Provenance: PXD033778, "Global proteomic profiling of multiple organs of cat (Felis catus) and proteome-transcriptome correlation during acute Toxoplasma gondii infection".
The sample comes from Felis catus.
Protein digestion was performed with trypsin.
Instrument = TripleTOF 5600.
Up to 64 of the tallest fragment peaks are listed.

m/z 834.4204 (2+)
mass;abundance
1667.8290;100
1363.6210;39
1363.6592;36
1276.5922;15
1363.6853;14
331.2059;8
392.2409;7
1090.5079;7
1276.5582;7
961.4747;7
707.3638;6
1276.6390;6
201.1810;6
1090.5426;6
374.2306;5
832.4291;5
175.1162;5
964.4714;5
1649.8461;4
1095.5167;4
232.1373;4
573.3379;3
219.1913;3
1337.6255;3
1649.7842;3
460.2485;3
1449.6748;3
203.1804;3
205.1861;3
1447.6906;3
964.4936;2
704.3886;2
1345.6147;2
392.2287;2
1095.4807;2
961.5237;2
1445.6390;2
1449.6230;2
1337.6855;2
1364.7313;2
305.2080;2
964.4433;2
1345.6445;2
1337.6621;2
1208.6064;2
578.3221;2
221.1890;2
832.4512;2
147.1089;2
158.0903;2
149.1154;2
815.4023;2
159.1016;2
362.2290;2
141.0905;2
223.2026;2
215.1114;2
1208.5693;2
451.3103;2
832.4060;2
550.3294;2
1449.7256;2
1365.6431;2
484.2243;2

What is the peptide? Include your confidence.
(itraq8)-SWEEQMLEVGR
Certainty: 99%

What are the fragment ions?
y1-17	158.0903
y1	175.1162
y2-17	215.1114
y2	232.1373
y3	331.2059
b1	392.2409
y4	460.2485
a2	550.3294
y5	573.3379
b2	578.3221
y6	704.3886
b3	707.3638
y7-17	815.4023
y7	832.4291
y8	961.4747
b5	964.4714
y9	1090.5079
b6	1095.5167
b7	1208.6064
y10	1276.5922
b8	1337.6255
parent	1667.8290

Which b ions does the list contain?
b1, b2, b3, b5, b6, b7 and b8.

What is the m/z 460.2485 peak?
m/z 460.2485, ion y4, the last 4 residues (EVGR), charge 1+.

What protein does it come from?
Transcription factor A, mitochondrial (TFAM, A0ABI7ZCS7), residues 258 to 268.